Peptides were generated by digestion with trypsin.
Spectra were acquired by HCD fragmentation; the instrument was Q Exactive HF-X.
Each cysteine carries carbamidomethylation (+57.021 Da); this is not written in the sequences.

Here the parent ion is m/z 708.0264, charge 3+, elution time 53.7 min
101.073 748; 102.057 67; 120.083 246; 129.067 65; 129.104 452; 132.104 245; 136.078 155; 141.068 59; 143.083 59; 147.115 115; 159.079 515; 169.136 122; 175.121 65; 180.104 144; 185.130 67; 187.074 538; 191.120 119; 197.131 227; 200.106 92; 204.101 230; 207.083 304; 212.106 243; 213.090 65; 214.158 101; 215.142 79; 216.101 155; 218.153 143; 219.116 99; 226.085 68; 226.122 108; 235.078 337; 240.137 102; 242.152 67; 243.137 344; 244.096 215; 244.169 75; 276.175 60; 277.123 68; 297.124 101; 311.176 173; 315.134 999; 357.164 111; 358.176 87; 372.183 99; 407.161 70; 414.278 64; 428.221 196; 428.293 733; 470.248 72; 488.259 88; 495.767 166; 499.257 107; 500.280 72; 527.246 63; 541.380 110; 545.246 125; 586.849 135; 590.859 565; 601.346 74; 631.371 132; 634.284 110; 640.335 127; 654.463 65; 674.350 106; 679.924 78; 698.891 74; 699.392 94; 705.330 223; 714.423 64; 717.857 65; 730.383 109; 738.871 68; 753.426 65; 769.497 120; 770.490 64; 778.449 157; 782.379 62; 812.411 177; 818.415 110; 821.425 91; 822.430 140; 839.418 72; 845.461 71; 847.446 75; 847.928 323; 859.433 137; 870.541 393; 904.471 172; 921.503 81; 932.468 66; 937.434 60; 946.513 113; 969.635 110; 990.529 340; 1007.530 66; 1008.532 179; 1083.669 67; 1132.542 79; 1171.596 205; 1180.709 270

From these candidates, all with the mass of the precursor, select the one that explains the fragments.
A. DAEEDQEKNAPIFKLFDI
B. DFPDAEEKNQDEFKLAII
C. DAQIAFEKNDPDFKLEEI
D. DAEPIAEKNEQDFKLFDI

Result: C, DAQIAFEKNDPDFKLEEI.

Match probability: 0.99
Ions assigned: 315.134 b3, 101.073 Q immonium, 187.074 b2, 159.079 a2, 243.137 y2-H2O, 990.529 y8, 847.928 y14++, 120.083 F immonium, 132.104 y1, 428.221 b4, 812.411 y13++, 904.471 y15++, 495.767 y8++, 778.449 y6, 631.371 y5, 730.383 int PDFKLE, 499.257 b5, 674.350 y11++, 297.124 b3-H2O, 372.183 y3-H2O, 488.259 int PDFK, 358.176 int KND, 1132.542 b10, 601.346 int PDFKL, 839.418 y14-NH3++, 500.280 int KLEE, 738.871 y12++, 102.057 E immonium